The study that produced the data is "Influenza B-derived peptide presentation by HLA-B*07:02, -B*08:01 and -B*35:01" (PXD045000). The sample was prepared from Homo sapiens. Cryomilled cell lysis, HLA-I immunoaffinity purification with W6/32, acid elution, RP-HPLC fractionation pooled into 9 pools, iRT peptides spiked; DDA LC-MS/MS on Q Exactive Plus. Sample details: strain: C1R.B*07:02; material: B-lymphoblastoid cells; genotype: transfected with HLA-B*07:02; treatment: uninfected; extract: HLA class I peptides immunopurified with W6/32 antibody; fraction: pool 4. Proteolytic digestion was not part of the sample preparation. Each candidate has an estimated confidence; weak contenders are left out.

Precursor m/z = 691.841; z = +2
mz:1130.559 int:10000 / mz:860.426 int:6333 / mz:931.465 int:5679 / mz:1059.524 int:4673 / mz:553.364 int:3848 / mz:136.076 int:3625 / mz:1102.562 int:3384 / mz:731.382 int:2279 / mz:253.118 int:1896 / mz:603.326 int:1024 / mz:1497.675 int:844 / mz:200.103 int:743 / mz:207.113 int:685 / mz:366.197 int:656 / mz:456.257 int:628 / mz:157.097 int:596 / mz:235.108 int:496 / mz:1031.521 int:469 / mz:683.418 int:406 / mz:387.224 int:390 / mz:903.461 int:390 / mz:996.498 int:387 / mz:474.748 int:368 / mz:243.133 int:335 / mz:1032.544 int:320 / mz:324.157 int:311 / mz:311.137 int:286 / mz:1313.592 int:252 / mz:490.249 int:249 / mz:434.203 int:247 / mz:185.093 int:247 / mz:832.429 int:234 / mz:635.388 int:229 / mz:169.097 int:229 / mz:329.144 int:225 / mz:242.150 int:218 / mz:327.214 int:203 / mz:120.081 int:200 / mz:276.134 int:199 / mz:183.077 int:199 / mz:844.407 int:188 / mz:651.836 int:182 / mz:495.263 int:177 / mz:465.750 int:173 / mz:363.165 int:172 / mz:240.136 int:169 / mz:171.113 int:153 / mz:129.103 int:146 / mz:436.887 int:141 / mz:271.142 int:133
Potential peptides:
- RAVEFQEAQAYA, 99%
Matched intensity: 80%; Protein: Ras-related protein Rab-5C (RAB5C, P51148); Organism: Homo sapiens; Observed mass: 1381.667 Da; Stretches of unproven order: R1-V3, Y11-A12
Peak assignments:
F immonium	120.08
Y immonium	136.08
internal AV	171.11
internal AQ	200.10
y2-18	235.11
y2	253.12
internal AQA	271.14
internal FQ	276.13
internal QEA-18	311.14
y3	324.16
b3	327.21
internal QEA	329.14
internal QAY	363.17
b6^2	366.20
y4-18	434.20
b4	456.26
b5	603.33
b6	731.38
a7	832.43
b7	860.43
b8	931.47
a9	1031.52
b9	1059.52
a10	1102.56
b10	1130.56